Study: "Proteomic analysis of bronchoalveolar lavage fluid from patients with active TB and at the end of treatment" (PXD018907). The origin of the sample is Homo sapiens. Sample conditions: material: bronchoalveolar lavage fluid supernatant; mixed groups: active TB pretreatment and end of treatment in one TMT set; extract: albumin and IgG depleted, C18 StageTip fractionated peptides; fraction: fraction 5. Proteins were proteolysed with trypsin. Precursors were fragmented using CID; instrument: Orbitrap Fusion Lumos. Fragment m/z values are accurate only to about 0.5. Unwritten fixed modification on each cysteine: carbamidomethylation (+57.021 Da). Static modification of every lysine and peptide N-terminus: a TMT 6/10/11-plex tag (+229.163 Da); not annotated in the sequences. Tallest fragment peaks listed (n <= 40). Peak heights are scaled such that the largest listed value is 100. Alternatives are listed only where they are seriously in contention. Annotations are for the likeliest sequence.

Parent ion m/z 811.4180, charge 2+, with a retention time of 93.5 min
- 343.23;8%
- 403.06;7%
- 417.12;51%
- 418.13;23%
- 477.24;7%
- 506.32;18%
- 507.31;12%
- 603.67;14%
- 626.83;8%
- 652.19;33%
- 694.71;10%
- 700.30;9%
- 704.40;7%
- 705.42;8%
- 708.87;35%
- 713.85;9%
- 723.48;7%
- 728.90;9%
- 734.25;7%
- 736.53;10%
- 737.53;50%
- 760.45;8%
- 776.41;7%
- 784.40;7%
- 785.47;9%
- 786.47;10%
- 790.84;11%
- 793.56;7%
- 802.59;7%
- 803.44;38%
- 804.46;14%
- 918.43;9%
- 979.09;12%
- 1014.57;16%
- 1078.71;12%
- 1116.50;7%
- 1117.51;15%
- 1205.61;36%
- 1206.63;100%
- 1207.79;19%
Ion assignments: 343.23 [b1], 417.12 [y4], 506.32 [b2], 704.40 [b4], 705.42 [y6], 785.47 [b5-18], 786.47 [b5-17], 802.59 [parent-18^2], 803.44 [b5], 804.46 [b5+i], 918.43 [y8], 1116.50 [y10], 1205.61 [b8]
Potential peptides:
#1 IYPTVNCQPLGM, 0.99
Modifications: only the fixed ones
Mass error: +0.5 ppm
Intensity explained: 32%
Cleavages seen: 6 of 11
Cleavage: one end was not made by the enzyme